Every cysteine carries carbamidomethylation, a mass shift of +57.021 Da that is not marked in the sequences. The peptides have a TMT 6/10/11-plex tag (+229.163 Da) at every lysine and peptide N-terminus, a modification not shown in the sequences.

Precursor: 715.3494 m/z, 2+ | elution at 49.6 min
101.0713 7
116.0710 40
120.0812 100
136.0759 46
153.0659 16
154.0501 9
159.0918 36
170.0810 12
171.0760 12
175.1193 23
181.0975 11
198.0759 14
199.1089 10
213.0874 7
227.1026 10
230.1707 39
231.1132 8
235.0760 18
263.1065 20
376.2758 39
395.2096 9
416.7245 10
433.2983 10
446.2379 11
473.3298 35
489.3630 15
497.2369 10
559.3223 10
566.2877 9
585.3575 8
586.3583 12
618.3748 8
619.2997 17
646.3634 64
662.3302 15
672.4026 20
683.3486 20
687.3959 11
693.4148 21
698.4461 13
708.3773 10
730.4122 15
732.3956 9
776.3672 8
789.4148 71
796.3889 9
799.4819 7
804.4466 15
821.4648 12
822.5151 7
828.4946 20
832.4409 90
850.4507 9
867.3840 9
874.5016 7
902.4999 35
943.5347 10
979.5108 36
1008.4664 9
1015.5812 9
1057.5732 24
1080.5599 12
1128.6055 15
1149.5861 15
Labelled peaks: 116.0710 [y1+], 263.1065 [y2+], 646.3634 [b4+], 832.4409 [b5+], 979.5108 [b6+], 1080.5599 [b7+], 199.1089 [y2-CH4SO+], 1149.5861 [b8-H2O+], 804.4466 [a5+], 683.3486 [parent-CH4SO++], 120.0812 [imm F], 159.0918 [imm W], 230.1707 [whole tag]
Putative peptide: SISEWFTSM[+15.9949]P 99%
Modifications: oxidation on M9; Elemental formula: C62[13C]4H97N12[15N]O20S; Calculated mass: 1428.6798 Da; Intensity explained: 39%; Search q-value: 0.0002; From protein: Glutamyl aminopeptidase (Enpep, P50123); Protein positions: 936-945; Taxon: Rattus norvegicus

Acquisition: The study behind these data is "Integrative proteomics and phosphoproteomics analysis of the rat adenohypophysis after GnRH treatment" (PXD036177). The sample was taken from Rattus norvegicus. The sample: material: adenohypophysis; multiplexed conditions: negative control and GnRH (gonadorelin) treated. Peptides were produced with trypsin as the protease. Spectra were recorded on Q Exactive HF using HCD fragmentation.